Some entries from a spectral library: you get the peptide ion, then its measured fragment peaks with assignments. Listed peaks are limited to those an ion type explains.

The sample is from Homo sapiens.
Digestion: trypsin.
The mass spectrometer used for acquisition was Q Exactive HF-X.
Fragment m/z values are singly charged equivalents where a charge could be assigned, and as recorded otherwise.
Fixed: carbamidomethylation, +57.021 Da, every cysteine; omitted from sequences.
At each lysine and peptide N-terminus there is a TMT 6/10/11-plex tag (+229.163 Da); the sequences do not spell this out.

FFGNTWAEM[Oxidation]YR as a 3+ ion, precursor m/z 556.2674
102.055/602 immonium E
120.081/1499 immonium F
136.076/1036 immonium Y
159.092/10000 immonium W
175.119/1864 y1
230.170/3879 whole tag
321.156/951 y2-NH3
338.182/1168 y2
349.244/1226 a1
377.239/4104 b1
421.219/1841 y3-CH4SO
496.312/612 a2
524.307/2313 b2
550.262/2898 parent-H2O(3+)
581.329/3909 b3
614.260/1179 y4
621.299/8521 y5-CH4SO
667.377/1671 a4
685.297/2930 y5
695.372/5322 b4
768.424/1632 a5
778.410/934 b5-H2O
796.419/844 b5
807.378/1825 y6-CH4SO
Confidence: confident, 99%

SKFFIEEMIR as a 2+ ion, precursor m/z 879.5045
120.081/1813 immonium F
158.092/964 y1-NH3
175.119/6740 y1
230.170/9676 whole tag
271.176/677 y2-NH3
288.204/891 y2
317.202/647 b1
419.242/2465 y3
548.285/2381 y4
1081.682/1207 b5
1084.553/582 y8
1210.723/5700 b6
1311.770/1595 a7
1339.765/10000 b7
1441.809/1544 y9
Confidence: confident, 99%